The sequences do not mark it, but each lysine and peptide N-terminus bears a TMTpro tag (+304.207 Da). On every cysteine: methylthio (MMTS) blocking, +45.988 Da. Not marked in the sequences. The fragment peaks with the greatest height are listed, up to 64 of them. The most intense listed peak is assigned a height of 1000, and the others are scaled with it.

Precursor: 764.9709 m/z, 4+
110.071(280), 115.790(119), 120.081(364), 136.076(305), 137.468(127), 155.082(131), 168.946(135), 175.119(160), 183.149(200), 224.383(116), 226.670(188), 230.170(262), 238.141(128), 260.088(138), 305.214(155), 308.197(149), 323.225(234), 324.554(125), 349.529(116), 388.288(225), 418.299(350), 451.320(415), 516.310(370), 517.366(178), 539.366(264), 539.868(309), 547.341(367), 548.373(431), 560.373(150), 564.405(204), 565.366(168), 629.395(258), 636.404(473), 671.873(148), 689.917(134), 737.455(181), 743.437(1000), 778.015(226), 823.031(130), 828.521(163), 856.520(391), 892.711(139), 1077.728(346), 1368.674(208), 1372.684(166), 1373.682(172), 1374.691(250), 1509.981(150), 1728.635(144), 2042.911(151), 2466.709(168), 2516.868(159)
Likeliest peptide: GPGLNLPPPIGGAGPPLGLPKPK [0.90]
Modified residues: only the fixed ones | Theoretical neutral mass: 3055.8732 Da | Matched intensity: 37% | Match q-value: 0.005 | From protein: Proline-rich protein PRCC (PRCC, Q92733) | Residues: 117-139 | Protein's organism: Homo sapiens | Precursor neutral mass: 3055.854 Da | Order taken from the database: G1-G3, P7-G14, P15-L19, P20-K21
Labelled peaks: 305.214 (cleaved tag) | 308.197 (internal LPP) | 451.320 (y1) | 516.310 (b3) | 539.366 (y4 2+) | 539.868 (y4 2+ isotope) | 548.373 (y2) | 629.395 (b4) | 743.437 (b5) | 778.015 (y9 2+) | 828.521 (a6) | 856.520 (b6) | 1077.728 (y4)

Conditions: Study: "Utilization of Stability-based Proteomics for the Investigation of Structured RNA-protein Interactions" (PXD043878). Source species: Homo sapiens. LNCaP nuclear lysates treated with RNA ligands; SPROX, TPP or triple helix pulldown; iFASP digestion, TMT 16-plex labelling, offline C18 cleanup; LC-MS/MS on Orbitrap Exploris 480. The peptides result from digestion with trypsin. Instrument: Orbitrap Exploris 480; fragmentation: HCD.